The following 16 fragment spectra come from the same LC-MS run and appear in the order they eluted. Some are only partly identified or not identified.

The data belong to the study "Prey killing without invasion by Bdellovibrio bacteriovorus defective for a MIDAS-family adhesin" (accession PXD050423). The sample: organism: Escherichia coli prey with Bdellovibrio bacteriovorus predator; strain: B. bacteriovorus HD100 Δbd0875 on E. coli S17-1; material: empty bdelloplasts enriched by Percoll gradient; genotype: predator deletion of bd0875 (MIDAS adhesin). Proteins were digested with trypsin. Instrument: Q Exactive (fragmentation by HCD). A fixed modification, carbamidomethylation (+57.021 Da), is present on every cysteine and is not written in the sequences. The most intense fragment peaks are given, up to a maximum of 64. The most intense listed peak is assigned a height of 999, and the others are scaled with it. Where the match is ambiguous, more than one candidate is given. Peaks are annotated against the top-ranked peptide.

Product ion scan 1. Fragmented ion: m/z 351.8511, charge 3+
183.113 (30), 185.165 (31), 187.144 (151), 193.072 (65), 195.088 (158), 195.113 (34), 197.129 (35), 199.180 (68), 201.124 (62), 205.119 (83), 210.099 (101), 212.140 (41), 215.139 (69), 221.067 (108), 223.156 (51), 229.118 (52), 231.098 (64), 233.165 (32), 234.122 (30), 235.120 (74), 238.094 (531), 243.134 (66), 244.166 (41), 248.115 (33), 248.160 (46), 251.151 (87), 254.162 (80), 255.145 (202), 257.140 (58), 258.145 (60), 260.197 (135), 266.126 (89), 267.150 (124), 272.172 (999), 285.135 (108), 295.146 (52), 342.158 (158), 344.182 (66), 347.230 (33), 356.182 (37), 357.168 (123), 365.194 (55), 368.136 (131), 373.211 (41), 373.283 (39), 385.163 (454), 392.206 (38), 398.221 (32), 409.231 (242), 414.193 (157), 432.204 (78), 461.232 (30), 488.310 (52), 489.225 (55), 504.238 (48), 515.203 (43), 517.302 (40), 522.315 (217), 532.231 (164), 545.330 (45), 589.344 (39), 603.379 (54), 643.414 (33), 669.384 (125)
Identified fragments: 205.12 [y3(2+)]; 210.10 [a2]; 223.16 [int. LH-CO]; 235.12 [int. HP]; 238.09 [b2]; 251.15 [int. LH]; 254.16 [y2-H2O]; 255.15 [y2-NH3]; 257.14 [int. HF-CO]; 267.15 [int. FF-CO]; 272.17 [y2]; 285.14 [int. HF]; 295.15 [int. FF]; 357.17 [a3]; 385.16 [b3]; 392.21 [y3-NH3]; 398.22 [int. FLH]; 409.23 [y3]; 432.20 [int. HFF]; 504.24 [a4]; 522.32 [y4]; 532.23 [b4]; 669.38 [y5]
First choice: [Carbamyl]-GHFFLHPR
ID confidence: 0.85
Runners-up: -
Order taken from the database: G1-H2, P7-R8

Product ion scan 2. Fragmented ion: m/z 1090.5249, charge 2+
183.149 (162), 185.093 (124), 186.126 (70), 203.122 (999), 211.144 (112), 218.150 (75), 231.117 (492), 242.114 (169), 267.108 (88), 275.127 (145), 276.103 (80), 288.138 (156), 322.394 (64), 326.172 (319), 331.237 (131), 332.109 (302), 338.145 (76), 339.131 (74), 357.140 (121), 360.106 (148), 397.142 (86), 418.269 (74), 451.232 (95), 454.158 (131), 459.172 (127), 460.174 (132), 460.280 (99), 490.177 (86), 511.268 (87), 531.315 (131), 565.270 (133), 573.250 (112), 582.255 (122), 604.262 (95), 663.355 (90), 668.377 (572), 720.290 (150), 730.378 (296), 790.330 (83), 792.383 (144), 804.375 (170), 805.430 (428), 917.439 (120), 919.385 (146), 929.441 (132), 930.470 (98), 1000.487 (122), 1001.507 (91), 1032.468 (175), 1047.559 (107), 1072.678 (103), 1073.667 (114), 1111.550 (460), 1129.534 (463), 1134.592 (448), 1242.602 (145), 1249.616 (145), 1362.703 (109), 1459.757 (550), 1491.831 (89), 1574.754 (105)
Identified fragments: 183.15 [int. PI-CO]; 203.12 [a2]; 211.14 [int. PI]; 218.15 [y2]; 231.12 [b2]; 267.11 [int. EH]; 275.13 [int. HH]; 288.14 [b3]; 326.17 [int. DPI]; 331.24 [y3]; 332.11 [int. TDD]; 338.15 [int. HAE]; 451.23 [int. HAEI]; 460.28 [y4]; 531.32 [y5]; 668.38 [y6]; 720.29 [b7]; 730.38 [y13(2+)]; 805.43 [y7]; 917.44 [y8-NH3]; 1047.56 [y9]; 1134.59 [y10]; 1249.62 [y11]; 1362.70 [y12]; 1459.76 [y13]
First choice: MVGTTDDPIDSLEHHAEIAK picked at isotope +1
ID confidence: 0.99
Runners-up: -
Order taken from the database: M1-V2, T4-D7, L12-E13, A19-K20

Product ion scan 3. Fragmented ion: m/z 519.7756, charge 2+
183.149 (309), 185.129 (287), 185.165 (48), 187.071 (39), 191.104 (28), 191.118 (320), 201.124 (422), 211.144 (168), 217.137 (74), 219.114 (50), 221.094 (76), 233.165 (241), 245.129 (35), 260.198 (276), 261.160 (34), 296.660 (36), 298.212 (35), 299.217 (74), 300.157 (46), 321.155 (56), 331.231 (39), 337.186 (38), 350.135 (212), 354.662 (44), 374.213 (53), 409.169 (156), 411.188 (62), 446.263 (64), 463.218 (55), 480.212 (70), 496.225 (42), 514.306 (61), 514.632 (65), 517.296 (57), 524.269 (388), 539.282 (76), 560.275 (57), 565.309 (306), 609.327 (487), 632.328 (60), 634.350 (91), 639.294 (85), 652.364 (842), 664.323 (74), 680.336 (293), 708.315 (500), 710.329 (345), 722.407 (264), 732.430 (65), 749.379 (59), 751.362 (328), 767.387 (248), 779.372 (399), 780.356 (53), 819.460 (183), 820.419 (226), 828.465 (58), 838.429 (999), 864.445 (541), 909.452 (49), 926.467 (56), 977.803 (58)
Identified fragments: 201.12 [b2]; 260.20 [y2]; 300.16 [int. LAD]; 331.23 [y3]; 539.28 [y5]; 634.35 [y6-H2O]; 652.36 [y6]; 708.32 [b7]; 749.38 [y7-H2O]; 767.39 [y7]; 820.42 [y8-H2O]; 838.43 [y8]
First choice: SLADIGEALK with a sodium ion in place of a proton (+21.982 Da); the site is not settled
ID confidence: 0.90
Runners-up: -

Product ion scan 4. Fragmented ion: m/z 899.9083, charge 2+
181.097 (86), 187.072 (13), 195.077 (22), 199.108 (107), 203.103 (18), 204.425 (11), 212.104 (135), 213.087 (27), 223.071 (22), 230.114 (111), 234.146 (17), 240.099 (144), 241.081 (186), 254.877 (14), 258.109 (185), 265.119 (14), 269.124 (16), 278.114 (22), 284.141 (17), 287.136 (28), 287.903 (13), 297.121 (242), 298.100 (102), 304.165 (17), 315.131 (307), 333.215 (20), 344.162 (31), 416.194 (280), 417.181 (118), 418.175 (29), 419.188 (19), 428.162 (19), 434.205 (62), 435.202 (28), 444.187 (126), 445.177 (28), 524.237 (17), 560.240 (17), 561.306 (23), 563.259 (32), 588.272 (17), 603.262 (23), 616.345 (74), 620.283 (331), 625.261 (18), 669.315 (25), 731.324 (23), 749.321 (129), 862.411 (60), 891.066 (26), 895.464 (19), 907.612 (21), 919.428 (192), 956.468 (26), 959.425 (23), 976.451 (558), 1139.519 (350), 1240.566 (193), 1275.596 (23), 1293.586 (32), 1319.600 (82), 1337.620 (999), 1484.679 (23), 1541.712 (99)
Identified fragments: 181.10 [int. PT-H2O]; 187.07 [int. EG]; 199.11 [int. PT]; 230.11 [a2]; 240.10 [b2-H2O]; 241.08 [b2-NH3]; 258.11 [b2]; 265.12 [int. TY]; 278.11 [int. YGG]; 287.14 [a3]; 297.12 [b3-H2O]; 298.10 [b3-NH3]; 304.17 [y2]; 315.13 [b3]; 418.18 [y3-NH3]; 435.20 [y3]; 444.19 [b4-H2O]; 445.18 [b4-NH3]; 563.26 [y5]; 603.26 [y6-NH3]; 620.28 [y6]; 669.32 [y13(2+)]; 731.32 [y7-H2O]; 749.32 [y7]; 862.41 [y8]; 919.43 [y9]; 959.43 [y10-NH3]; 976.45 [y10]; 1139.52 [y11]; 1240.57 [y12]; 1293.59 [b13]; 1319.60 [y13-H2O]; 1337.62 [y13]; 1484.68 [y14]; 1541.71 [y15]
First choice: QEGFPTYGGLEGGAMER
ID confidence: 0.99
Runners-up: -
Cleavage: one end was not made by the enzyme; Order taken from the database: Q1-E2, E16-R17

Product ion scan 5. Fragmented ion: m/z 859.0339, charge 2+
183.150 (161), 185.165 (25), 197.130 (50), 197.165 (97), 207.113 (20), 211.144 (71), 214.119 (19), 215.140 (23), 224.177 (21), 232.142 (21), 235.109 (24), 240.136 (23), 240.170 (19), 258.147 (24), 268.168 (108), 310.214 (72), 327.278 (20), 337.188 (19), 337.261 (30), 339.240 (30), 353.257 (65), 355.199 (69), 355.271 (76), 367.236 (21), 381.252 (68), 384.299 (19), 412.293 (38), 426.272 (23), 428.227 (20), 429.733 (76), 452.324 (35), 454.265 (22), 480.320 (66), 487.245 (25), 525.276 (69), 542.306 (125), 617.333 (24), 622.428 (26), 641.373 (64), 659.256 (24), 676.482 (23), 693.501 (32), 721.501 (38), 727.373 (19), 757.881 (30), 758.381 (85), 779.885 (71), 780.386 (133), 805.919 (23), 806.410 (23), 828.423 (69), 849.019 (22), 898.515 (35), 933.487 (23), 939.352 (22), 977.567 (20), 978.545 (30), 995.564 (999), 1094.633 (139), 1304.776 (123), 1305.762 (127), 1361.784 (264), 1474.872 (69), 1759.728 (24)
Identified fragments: 183.15 [int. PI-CO]; 197.13 [int. VP]; 211.14 [int. PI]; 224.18 [b2-H2O]; 240.14 [int. GTV-H2O]; 258.15 [int. GTV]; 268.17 [int. LGP]; 310.21 [int. PIV]; 327.28 [a3]; 337.26 [b3-H2O]; 355.20 [int. VPGT]; 355.27 [b3]; 367.24 [int. GPIV]; 381.25 [int. LLGP]; 384.30 [a4]; 412.29 [b4]; 428.23 [y4-NH3]; 454.27 [int. PGTVV]; 525.28 [y5-NH3]; 542.31 [y5]; 622.43 [b6]; 641.37 [y6]; 693.50 [a7]; 721.50 [b7]; 898.52 [y9]; 977.57 [y10-H2O]; 978.55 [y10-NH3]; 995.56 [y10]; 1094.63 [y11]; 1304.78 [y13]; 1361.78 [y14]; 1474.87 [y15]
First choice: KLLGPIVPGTVVPNGVR picked at isotope +1
ID confidence: 0.99
Runners-up: -
Order taken from the database: K1-L2, P5-I6, G9-V11, P13-R17

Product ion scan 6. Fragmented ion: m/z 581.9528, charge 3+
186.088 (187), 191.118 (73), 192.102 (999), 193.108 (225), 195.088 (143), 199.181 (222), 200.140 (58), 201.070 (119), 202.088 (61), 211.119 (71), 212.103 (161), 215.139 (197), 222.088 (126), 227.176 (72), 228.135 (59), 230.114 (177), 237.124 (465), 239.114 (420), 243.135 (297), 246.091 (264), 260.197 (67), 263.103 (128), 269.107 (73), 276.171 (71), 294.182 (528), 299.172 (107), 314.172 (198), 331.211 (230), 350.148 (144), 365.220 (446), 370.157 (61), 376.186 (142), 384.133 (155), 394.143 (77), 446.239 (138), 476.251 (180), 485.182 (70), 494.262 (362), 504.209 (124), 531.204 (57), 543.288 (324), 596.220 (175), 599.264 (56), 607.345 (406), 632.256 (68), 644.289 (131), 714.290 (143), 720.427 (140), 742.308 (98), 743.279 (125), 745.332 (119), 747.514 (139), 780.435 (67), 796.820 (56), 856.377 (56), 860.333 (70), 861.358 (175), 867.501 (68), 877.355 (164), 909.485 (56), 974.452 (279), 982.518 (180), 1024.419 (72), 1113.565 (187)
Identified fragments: 237.12 [a2]; 276.17 [y2-H2O]; 294.18 [y2]; 314.17 [int. IEA]; 365.22 [y3]; 370.16 [int. THM]; 376.19 [int. DFI]; 384.13 [int. HMD]; 394.14 [int. MDF]; 476.25 [y4-H2O]; 485.18 [int. THMD]; 494.26 [y4]; 531.20 [int. HMDF]; 607.35 [y5]; 720.43 [y6]; 860.33 [b7-NH3]; 867.50 [y7]; 877.36 [b7]; 982.52 [y8]; 1024.42 [b8]; 1113.57 [y9]
First choice: YTQTHMDFIIEAFK
ID confidence: 0.99
Runners-up: -
Cleavage: one end was not made by the enzyme; Order taken from the database: Y1-H5, F13-K14

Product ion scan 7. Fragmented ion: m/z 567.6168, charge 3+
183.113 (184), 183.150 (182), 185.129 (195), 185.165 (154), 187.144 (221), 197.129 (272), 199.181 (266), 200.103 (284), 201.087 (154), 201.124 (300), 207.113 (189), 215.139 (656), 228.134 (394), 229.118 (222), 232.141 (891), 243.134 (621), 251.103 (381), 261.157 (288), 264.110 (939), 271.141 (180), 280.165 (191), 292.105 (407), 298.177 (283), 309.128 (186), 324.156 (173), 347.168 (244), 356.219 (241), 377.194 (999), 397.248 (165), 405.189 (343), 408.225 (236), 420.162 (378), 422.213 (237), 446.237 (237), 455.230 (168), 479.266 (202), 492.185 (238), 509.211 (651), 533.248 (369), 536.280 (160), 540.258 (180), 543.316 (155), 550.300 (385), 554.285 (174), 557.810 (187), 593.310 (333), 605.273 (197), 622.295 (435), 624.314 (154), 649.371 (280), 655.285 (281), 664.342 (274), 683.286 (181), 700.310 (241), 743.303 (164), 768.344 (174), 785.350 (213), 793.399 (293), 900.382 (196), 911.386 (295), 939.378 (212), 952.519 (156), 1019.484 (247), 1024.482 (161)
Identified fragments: 261.16 [y3]; 408.23 [y4]; 479.27 [y5]; 550.30 [y6]; 649.37 [y7]; 939.38 [b10]
First choice: ATGTSEMAPALVAAFGGK, carrying a sodium ion in place of a proton (+21.982 Da) at an undetermined site
ID confidence: 0.40
Runners-up: -

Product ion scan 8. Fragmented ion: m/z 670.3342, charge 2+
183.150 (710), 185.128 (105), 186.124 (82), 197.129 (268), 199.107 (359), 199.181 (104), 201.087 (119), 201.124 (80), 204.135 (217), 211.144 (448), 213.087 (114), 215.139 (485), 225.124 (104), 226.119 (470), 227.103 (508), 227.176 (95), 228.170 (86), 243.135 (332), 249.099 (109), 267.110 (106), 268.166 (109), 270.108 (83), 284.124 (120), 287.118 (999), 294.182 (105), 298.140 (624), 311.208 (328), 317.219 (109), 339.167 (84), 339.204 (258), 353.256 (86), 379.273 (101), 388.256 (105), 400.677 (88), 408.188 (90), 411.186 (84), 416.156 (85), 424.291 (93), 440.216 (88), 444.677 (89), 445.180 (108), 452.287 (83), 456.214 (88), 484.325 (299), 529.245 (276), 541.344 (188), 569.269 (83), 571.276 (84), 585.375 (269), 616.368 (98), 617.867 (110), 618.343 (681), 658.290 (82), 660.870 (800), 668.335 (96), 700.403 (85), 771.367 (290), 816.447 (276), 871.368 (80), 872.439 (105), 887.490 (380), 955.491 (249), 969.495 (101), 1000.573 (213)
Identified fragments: 287.12 [y2]; 416.16 [y3]; 456.21 [b5]; 529.25 [y4]; 658.29 [y5]; 771.37 [y6]; 955.49 [y8]
First choice: TGPEAILELEHM
ID confidence: 0.99
Runners-up: -
Cleavage: one end was not made by the enzyme; Order taken from the database: T1-E4, H11-M12

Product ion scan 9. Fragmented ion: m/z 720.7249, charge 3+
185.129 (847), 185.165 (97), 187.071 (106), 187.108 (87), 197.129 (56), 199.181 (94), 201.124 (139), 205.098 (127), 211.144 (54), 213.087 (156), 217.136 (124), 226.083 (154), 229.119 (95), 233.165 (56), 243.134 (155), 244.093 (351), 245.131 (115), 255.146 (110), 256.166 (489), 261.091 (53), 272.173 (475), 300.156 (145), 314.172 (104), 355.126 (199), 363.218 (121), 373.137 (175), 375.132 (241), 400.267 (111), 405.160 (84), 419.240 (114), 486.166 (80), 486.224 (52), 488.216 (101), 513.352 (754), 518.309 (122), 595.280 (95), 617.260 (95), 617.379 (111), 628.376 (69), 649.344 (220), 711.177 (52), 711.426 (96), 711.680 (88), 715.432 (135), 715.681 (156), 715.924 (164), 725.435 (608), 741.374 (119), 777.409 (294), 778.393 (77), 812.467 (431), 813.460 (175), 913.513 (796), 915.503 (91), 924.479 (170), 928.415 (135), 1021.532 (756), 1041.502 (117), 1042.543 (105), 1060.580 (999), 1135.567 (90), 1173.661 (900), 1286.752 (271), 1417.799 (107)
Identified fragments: 185.13 [b2]; 201.12 [int. DL-CO]; 213.09 [int. PD]; 217.14 [int. MI-CO]; 226.08 [int. EN-H2O]; 229.12 [int. DL]; 243.13 [int. LE]; 244.09 [int. EN]; 245.13 [int. MI]; 255.15 [y2-NH3]; 256.17 [b3]; 261.09 [int. EM]; 272.17 [y2]; 314.17 [int. ALE]; 355.13 [int. ENE-H2O]; 363.22 [y6(2+)]; 373.14 [int. ENE]; 375.13 [int. NEM]; 400.27 [y3]; 486.22 [int. LENE]; 488.22 [int. NEMI]; 513.35 [y4]; 628.38 [y5]; 725.44 [y6]; 741.37 [b7]; 812.47 [y7]; 913.51 [y8]; 1060.58 [y9]; 1173.66 [y10]; 1286.75 [y11]; 1417.80 [y12]
First choice: LAALENEMIIFTSPDLKPR picked at isotope +2
ID confidence: 0.95
Runners-up: -
Order taken from the database: L1-A2, L4-E7, P18-R19

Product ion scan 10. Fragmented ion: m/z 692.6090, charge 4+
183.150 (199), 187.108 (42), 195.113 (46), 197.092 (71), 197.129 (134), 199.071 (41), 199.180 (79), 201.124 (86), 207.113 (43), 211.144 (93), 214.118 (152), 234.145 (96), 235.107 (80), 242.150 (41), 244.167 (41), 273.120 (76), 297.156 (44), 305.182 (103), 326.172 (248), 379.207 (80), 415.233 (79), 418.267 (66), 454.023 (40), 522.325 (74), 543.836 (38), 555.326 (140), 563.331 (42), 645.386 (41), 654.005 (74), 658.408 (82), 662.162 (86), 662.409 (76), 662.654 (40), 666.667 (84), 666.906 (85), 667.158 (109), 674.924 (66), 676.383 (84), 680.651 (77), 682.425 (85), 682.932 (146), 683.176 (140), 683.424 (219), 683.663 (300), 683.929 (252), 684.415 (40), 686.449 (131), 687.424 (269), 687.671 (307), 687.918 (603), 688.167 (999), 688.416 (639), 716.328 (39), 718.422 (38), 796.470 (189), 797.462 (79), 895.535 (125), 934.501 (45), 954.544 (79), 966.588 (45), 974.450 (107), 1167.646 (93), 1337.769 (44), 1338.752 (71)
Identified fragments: 197.09 [b2-NH3]; 201.12 [y4-NH3(2+)]; 214.12 [b2]; 234.15 [y2]; 305.18 [y3]; 418.27 [y4]; 555.33 [y5]; 796.47 [y7]; 895.54 [y8]; 966.59 [y9]; 1167.65 [y11]; 1337.77 [y13]
First choice: VNPIDFENSEGNLGLSNAVLQHLASK picked at isotope +1
ID confidence: 0.85
Runners-up: -
Order taken from the database: V1-N2, P3-L13, G14-L15, S16-N17, L20-Q21, S25-K26

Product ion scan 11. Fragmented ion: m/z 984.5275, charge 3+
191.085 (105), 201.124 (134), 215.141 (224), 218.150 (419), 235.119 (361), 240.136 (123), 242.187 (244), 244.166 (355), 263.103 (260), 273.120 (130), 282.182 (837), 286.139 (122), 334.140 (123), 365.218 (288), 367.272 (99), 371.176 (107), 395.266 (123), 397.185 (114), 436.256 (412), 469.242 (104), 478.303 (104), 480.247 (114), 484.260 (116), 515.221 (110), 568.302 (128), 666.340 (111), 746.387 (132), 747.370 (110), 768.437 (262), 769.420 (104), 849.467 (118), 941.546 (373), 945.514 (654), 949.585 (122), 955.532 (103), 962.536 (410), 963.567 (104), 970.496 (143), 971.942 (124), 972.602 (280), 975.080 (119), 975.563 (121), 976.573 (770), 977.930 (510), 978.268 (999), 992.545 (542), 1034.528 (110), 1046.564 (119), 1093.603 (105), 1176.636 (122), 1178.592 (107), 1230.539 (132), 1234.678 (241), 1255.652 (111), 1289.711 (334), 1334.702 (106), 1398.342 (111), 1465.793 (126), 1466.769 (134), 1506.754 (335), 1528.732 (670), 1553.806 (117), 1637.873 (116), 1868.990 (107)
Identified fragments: 201.12 [y2-NH3]; 218.15 [y2]; 240.14 [int. APA]; 273.12 [int. TGN]; 282.18 [int. PAL]; 365.22 [y3]; 371.18 [b4]; 395.27 [int. PALL]; 397.19 [int. PNNA]; 436.26 [y4]; 484.26 [b5]; 945.51 [y9]; 970.50 [b10]; 1046.56 [y10]; 1528.73 [y14]; 1868.99 [y17]
First choice: MAPALLTGNTIVIKPSEFTPNNAIAFAK with a sodium ion in place of a proton (+21.982 Da) (unlocalised)
ID confidence: 0.40
Runners-up: -

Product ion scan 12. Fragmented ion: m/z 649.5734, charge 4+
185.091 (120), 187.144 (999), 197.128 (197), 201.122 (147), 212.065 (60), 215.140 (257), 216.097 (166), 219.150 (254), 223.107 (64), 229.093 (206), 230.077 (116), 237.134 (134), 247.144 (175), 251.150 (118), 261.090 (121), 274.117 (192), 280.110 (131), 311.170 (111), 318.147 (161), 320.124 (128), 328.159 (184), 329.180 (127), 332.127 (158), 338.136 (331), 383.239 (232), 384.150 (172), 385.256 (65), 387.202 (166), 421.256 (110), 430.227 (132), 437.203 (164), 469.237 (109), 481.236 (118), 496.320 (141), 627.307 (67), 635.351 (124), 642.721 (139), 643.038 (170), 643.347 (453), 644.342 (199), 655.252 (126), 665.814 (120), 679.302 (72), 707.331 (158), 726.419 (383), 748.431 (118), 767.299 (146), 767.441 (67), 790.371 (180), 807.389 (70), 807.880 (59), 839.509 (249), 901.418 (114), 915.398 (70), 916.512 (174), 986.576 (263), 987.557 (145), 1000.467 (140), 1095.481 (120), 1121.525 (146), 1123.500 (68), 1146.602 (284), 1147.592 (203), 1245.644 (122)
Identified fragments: 187.14 [a2]; 197.13 [b2-H2O]; 215.14 [b2]; 311.17 [b3-H2O]; 329.18 [b3]; 332.13 [int. MEA]; 383.24 [y3]; 430.23 [b4]; 496.32 [y4]; 726.42 [y6]; 839.51 [y7]; 986.58 [y8]; 1000.47 [b10-NH3]; 1146.60 [y9]; 1245.64 [y10]
First choice: TINTLNDTGSMEAVCFLTELHVK picked at isotope +2
ID confidence: 0.85
Runners-up: -
Order taken from the database: T1-I2, L5-A13, T18-E19, H21-K23

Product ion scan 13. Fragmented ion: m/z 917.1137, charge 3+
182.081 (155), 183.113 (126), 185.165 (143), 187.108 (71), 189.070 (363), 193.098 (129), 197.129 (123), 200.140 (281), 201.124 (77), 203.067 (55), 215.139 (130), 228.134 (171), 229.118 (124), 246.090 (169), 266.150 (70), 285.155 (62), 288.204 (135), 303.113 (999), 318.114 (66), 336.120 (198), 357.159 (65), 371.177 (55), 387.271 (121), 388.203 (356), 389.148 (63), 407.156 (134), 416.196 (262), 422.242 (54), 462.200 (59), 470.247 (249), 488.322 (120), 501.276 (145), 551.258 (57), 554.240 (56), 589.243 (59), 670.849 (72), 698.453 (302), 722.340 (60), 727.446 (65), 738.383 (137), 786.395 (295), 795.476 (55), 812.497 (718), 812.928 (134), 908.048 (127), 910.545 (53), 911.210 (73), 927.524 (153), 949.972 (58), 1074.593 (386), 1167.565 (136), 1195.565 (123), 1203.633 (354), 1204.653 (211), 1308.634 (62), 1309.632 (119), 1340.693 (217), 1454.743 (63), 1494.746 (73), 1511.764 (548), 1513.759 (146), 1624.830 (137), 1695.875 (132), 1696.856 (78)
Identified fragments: 183.11 [int. TV-H2O]; 189.07 [b2]; 197.13 [int. LT-H2O]; 200.14 [int. NL-CO]; 201.12 [int. TV]; 215.14 [int. LT]; 228.13 [int. NL]; 246.09 [int. MN]; 285.16 [int. IGN]; 288.20 [y2]; 303.11 [b3]; 318.11 [int. DAM]; 336.12 [int. GYD]; 387.27 [y3]; 388.20 [a4]; 389.15 [int. DAMA]; 407.16 [int. GYDA]; 416.20 [b4]; 488.32 [y4]; 670.85 [y11(2+)]; 698.45 [y6]; 795.48 [y7-NH3]; 812.50 [y7]; 812.93 [y14(2+)]; 927.52 [y8]; 1074.59 [y9]; 1203.63 [y10]; 1340.69 [y11]; 1454.74 [y12]; 1494.75 [y13-NH3]; 1511.76 [y13]; 1624.83 [y14]; 1695.88 [y15]
First choice: GMNLVGYDAMAIGNHEFDNPLTVLR picked at isotope +2
ID confidence: 0.99
Runners-up: -
Order taken from the database: G1-M2, V5-M10, P20-L21, L24-R25

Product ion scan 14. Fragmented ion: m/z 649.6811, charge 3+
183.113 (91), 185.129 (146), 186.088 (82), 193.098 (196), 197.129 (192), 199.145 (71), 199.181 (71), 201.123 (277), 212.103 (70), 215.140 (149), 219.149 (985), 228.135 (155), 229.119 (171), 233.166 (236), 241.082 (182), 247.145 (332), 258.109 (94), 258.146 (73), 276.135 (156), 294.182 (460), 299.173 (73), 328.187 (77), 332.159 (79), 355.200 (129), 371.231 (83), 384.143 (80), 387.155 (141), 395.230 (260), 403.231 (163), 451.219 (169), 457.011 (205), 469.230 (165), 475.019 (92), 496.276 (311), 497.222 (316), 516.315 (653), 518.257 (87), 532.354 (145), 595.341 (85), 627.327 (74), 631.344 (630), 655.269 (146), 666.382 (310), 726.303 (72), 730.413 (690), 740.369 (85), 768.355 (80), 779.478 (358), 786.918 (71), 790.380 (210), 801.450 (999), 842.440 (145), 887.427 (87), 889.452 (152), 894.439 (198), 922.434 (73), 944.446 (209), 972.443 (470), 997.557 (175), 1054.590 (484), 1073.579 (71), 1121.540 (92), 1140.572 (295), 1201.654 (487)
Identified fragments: 219.15 [a2]; 247.15 [b2]; 294.18 [y2]; 395.23 [y3]; 496.28 [y4]; 595.34 [y5]; 655.27 [b5]; 666.38 [y6]; 768.36 [b6]; 786.92 [y14(2+)]; 842.44 [y15-NH3(2+)]; 944.45 [a8]; 972.44 [b8]
First choice: VFQEEIFGPVLAVTTFK and a sodium ion in place of a proton (+21.982 Da), position not fixed by the fragments
ID confidence: 0.90
Runners-up: -

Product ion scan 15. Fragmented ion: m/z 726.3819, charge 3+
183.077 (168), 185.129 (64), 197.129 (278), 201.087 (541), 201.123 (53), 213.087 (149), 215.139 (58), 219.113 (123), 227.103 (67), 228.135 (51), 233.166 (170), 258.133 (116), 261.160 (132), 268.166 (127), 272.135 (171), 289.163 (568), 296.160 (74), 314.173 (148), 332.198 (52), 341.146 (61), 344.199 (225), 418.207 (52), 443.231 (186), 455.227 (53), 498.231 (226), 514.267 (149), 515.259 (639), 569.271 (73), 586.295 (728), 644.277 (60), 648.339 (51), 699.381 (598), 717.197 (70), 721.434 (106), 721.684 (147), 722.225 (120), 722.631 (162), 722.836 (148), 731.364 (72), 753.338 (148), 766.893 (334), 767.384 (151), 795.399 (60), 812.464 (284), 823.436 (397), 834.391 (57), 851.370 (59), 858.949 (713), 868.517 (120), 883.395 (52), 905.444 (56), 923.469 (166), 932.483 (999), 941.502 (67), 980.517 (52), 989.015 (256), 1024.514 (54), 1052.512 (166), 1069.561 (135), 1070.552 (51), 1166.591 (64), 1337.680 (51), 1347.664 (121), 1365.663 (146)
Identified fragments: 183.08 [b2-H2O]; 185.13 [int. AI]; 201.09 [b2]; 219.11 [int. FA]; 227.10 [int. PE]; 233.17 [int. IF-CO]; 258.13 [y4(2+)]; 261.16 [int. IF]; 272.14 [y2-NH3]; 289.16 [y2]; 296.16 [b3-H2O]; 314.17 [b3]; 332.20 [int. AIF]; 341.15 [int. PEN]; 418.21 [y3]; 443.23 [b4-H2O]; 498.23 [y4-NH3]; 514.27 [b5-H2O]; 515.26 [y4]; 569.27 [y5-NH3]; 586.30 [y5]; 699.38 [y6]; 731.36 [y12(2+)]; 766.89 [y13(2+)]; 812.46 [y7]; 823.44 [y14(2+)]; 858.95 [y15(2+)]; 923.47 [y16-H2O(2+)]; 932.48 [y16(2+)]; 941.50 [y8]; 980.52 [y17-NH3(2+)]; 989.02 [y17(2+)]; 1069.56 [y9]; 1337.68 [a12]; 1347.66 [b12-H2O]; 1365.66 [b12]
First choice: EAIFALAQIEQELIAPENR with a sodium ion in place of a proton (+21.982 Da); the site is not settled
ID confidence: 0.90
Runners-up: -

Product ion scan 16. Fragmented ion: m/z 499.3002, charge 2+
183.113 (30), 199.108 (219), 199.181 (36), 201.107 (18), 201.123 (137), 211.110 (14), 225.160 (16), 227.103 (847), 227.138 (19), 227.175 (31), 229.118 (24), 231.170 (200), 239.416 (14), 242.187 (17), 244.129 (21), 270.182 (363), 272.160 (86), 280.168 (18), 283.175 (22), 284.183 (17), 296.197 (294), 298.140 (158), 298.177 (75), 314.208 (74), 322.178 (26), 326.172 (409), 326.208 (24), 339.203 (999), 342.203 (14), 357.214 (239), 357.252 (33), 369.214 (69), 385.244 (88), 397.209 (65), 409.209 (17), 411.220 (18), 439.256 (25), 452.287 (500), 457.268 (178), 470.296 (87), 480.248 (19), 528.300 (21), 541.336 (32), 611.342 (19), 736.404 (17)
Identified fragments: 183.11 [int. IS-H2O]; 199.11 [int. PE-CO]; 201.12 [int. IS]; 211.11 [int. EV-H2O]; 227.10 [int. PE]; 229.12 [int. EV]; 231.17 [y2]; 242.19 [a2]; 270.18 [b2]; 272.16 [int. SLA]; 296.20 [int. ISL-H2O]; 298.14 [int. APE]; 314.21 [int. ISL]; 326.17 [int. PEV]; 339.20 [b3-H2O]; 342.20 [y3-H2O]; 357.21 [b3]; 369.21 [int. SLAP]; 385.24 [int. ISLA]; 397.21 [int. APEV]; 439.26 [y4-H2O]; 452.29 [b4-H2O]; 457.27 [y4]; 470.30 [b4]; 528.30 [y5]; 541.34 [b5]
First choice: [Carbamyl]-IISLAPEVL
ID confidence: 0.90
Runners-up: -
Order taken from the database: I1-I2, P6-E7, V8-L9